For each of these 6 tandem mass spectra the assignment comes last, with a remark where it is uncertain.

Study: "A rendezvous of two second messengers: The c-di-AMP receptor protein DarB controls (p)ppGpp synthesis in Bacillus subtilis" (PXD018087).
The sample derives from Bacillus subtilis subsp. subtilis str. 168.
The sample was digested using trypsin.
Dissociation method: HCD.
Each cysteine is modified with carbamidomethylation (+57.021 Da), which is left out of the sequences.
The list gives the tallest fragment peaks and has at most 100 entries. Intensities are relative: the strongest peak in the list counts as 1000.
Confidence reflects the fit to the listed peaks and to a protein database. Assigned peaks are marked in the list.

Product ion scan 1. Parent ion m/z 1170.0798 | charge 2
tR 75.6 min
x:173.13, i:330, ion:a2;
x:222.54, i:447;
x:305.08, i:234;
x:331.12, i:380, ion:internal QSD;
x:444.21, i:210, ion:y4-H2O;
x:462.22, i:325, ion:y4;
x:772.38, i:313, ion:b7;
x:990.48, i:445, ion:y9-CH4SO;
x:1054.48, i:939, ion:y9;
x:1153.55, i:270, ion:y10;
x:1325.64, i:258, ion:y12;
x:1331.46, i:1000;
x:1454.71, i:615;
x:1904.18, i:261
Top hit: SLQSDQLLEATVGQFM(+15.99)IEADK [probable, 90%]
Calculated monoisotopic mass: 2338.1362 Da; From protein: Cyclic di-AMP receptor B (darB, O31698); Taxon: Bacillus subtilis

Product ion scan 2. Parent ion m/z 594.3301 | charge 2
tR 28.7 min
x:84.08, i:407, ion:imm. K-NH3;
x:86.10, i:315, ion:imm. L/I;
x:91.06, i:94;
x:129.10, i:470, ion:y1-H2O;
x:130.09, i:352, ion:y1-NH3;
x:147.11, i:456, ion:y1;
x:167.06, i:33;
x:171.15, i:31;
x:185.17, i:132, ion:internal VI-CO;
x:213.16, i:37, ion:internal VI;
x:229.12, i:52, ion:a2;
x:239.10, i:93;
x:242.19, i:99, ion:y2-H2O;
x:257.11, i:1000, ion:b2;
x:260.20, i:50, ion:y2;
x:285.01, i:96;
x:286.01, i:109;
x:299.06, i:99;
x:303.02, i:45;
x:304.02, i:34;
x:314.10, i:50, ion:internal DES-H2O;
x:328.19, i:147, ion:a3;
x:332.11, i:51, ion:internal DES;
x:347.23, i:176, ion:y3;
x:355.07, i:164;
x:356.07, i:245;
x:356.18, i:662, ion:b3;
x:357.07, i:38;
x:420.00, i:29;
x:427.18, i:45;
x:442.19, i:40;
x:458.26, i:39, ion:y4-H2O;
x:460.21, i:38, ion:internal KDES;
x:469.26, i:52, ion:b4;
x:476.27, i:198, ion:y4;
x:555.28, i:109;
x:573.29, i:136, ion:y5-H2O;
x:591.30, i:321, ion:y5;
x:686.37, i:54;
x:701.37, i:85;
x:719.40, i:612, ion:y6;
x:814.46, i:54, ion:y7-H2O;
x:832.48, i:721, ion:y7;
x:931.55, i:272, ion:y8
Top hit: (+27.99)-EVVIKDESIK [probable, 90%]
Calculated monoisotopic mass: 1186.6445 Da; From protein: Pyruvate carboxylase (pyc, Q9KWU4); Taxon: Bacillus subtilis

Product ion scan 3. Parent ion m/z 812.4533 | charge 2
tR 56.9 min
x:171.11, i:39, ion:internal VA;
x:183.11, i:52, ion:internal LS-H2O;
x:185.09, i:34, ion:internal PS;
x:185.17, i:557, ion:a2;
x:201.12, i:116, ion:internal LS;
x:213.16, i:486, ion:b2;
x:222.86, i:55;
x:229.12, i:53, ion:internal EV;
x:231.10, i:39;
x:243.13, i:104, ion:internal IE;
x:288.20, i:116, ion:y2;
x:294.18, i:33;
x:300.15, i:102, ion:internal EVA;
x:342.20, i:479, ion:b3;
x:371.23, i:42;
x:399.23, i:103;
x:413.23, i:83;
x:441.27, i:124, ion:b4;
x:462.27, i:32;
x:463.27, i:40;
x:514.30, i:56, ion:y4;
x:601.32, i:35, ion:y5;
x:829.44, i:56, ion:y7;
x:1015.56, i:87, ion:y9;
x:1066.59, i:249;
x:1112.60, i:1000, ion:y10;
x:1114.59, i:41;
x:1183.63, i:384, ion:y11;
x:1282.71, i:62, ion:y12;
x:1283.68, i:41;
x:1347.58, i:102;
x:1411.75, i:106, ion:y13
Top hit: VIEVAPSVS(+27.99)LSPELR [favoured, 80%]; VIEVAPSVSLS(+27.99)PELR [outside chance, 5%]; none of these [outside chance, 15%]
From protein: Pyruvate carboxylase (pyc, Q9KWU4); Taxon: Bacillus subtilis

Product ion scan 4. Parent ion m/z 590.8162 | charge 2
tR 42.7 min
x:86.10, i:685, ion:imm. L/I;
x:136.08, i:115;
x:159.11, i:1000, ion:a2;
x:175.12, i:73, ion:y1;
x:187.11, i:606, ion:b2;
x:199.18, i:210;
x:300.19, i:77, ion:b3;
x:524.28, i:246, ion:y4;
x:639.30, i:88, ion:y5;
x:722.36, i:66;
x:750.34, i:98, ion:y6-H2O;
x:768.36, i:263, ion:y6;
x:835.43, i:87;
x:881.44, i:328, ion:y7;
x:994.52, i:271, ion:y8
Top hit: SVLLT(+27.99)DTTFR [probable, 85%]; none of these [outside chance, 15%]
Calculated monoisotopic mass: 1179.6136 Da; From protein: Pyruvate carboxylase (pyc, Q9KWU4); Taxon: Bacillus subtilis

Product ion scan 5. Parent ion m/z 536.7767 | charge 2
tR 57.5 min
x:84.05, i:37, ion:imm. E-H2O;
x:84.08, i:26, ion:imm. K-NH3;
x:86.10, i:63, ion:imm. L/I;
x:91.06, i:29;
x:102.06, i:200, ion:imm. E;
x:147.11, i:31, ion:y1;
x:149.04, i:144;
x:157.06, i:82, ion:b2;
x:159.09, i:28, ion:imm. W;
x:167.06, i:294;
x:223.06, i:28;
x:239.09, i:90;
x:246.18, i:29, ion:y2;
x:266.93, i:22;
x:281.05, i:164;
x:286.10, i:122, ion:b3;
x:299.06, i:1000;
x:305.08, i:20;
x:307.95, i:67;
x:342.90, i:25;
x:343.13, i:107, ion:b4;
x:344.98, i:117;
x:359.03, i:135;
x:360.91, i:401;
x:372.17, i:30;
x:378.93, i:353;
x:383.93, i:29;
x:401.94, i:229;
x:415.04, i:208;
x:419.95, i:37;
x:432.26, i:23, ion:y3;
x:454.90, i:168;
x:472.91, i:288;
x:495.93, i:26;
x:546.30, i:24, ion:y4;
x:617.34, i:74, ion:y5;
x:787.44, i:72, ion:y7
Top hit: (+27.99)-GAEGLANWVK [uncertain, 40%]; none of these [uncertain, 60%]

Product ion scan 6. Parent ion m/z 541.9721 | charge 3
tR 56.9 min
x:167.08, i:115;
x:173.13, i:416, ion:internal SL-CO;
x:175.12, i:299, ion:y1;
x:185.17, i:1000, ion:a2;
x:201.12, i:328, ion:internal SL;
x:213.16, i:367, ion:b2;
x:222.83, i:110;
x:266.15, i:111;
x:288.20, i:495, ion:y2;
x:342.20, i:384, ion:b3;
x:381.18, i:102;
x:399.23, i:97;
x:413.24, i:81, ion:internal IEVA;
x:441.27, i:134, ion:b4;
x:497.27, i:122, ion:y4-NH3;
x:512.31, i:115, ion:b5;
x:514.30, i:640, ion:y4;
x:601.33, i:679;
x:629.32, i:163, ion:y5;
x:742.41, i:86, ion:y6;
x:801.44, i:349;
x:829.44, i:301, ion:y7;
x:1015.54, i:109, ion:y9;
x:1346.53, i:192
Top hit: VIEVAPSVSLS(+27.99)PELR [uncertain, 50%]; VIEVAPSVS(+27.99)LSPELR [outside chance, 20%]; VIEVAPS(+27.99)VSLSPELR [outside chance, 10%]; none of these [outside chance, 20%]
From protein: Pyruvate carboxylase (pyc, Q9KWU4); Taxon: Bacillus subtilis